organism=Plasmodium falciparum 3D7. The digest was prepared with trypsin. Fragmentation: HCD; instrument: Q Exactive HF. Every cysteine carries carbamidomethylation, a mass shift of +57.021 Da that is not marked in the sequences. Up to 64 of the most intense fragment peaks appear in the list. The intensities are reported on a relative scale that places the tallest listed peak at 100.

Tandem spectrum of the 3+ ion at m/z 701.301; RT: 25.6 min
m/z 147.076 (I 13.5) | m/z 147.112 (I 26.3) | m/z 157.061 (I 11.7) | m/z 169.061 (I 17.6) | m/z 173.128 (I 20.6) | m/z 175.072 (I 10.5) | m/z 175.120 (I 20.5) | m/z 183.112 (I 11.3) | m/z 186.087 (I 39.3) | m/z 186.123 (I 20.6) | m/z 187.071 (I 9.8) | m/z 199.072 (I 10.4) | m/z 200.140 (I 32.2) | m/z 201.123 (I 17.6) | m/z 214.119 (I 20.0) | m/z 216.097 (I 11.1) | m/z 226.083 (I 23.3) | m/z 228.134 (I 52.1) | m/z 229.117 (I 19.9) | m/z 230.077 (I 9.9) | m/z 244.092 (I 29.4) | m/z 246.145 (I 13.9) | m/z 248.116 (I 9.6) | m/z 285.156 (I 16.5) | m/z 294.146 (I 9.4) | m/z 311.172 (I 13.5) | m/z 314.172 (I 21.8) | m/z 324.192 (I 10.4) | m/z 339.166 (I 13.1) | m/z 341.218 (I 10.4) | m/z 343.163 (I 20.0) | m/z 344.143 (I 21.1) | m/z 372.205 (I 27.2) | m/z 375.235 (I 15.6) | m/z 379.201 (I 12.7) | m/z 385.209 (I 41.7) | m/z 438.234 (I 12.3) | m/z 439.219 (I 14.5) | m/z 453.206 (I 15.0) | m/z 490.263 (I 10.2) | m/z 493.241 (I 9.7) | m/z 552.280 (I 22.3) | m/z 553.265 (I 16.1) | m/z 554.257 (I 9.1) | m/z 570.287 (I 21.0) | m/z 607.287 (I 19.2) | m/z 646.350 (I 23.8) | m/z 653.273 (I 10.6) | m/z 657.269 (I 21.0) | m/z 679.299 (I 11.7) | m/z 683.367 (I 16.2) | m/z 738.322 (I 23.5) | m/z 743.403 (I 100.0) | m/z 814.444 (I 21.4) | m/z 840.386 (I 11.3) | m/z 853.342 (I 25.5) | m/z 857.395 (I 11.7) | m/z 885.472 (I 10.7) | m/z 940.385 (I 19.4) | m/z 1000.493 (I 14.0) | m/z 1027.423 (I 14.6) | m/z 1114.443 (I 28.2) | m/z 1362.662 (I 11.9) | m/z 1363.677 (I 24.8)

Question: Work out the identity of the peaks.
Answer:
147.112 → y1
216.097 → a2
226.083 → b2-H2O
244.092 → b2
285.156 → internal NVA
339.166 → b3-H2O
379.201 → y3
453.206 → b4-H2O
493.241 → y4
552.280 → b5-H2O
553.265 → b5-NH3
570.287 → b5
607.287 → y5
738.322 → y6
853.342 → y7
857.395 → b8
940.385 → y8
1027.423 → y9
1114.443 → y10

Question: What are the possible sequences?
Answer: ENINVADTMSSSDMNNTMK (99%)

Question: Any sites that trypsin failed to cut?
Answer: None present.